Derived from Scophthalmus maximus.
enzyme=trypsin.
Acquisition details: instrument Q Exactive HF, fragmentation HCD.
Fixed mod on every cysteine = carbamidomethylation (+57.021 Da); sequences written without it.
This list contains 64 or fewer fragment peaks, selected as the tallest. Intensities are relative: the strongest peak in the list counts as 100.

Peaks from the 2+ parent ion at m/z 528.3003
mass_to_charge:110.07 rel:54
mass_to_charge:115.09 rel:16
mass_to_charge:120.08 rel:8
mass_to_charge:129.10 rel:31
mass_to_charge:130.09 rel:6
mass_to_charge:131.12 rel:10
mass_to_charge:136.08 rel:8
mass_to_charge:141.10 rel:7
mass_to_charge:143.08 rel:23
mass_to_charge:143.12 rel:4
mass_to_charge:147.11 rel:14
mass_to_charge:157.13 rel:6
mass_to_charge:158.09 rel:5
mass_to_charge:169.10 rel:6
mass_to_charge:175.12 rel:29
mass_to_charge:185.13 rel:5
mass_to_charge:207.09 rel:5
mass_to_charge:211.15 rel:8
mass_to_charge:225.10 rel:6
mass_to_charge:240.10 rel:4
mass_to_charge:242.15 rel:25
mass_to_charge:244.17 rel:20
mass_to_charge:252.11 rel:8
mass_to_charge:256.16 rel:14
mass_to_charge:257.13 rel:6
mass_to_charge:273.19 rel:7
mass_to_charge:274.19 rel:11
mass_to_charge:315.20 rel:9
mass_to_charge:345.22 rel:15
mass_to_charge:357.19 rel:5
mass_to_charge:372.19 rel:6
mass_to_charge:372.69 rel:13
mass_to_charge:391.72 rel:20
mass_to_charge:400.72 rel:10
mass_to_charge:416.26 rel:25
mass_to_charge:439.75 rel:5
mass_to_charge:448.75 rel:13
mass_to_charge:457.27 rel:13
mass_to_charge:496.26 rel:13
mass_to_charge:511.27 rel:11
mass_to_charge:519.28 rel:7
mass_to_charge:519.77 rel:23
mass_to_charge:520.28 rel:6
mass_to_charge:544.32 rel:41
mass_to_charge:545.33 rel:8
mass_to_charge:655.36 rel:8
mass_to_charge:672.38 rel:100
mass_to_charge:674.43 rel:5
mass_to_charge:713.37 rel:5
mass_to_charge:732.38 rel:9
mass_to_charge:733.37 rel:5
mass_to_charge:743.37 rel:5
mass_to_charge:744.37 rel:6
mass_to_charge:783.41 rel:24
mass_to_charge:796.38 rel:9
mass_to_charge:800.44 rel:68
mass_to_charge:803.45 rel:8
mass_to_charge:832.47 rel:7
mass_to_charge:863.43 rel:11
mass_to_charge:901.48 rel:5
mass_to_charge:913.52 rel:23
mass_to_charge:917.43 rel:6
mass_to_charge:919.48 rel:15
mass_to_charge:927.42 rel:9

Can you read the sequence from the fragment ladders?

The neutral mass of the precursor (m/z 528.3003, 2+) is 1054.586 Da.

y ladder, starting at 19.018 for water plus a proton, read from the C-terminus:
y1 175.12: +156.10 = R
y2 274.19: +99.07 = V
y3 345.22: +71.03 = A
y4 416.26: +71.04 = A
y5 544.32: +128.06 = Q
y6 672.38: +128.06 = Q
y7 800.44: +128.06 = Q
y8 913.52: +113.08 = L/I
Difference between MH+ and the last y ion: 142.07 = maybe A + A

b fragments, read from the N-terminus, starting with one proton (1.007):
b2 143.08: +142.07 = maybe A + A
b3 256.16: +113.08 = L/I

Putting the steps together: [142.07]LQQQAAVR. This is not a full sequence. L stands for leucine or isoleucine, which have the same mass.

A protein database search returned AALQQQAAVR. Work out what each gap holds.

142.07 = AA (calculated 142.074)
Peptide mass: 1054.588 Da (calculated).

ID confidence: 99%
Assigned peaks: 175.12: y1+, 274.19: y2+, 345.22: y3+, 416.26: y4+, 544.32: y5+, 672.38: y6+, 800.44: y7+, 400.72: y7++, 913.52: y8+, 457.27: y8++, 143.08: b2+, 256.16: b3+, 158.09: y1-NH3+, 655.36: y6-NH3+, 783.41: y7-NH3+, 448.75: y8-NH3++, 115.09: a2+, 157.13: int. AL-CO, 185.13: int. AL, 242.15: int. LQ, 257.13: int. QQ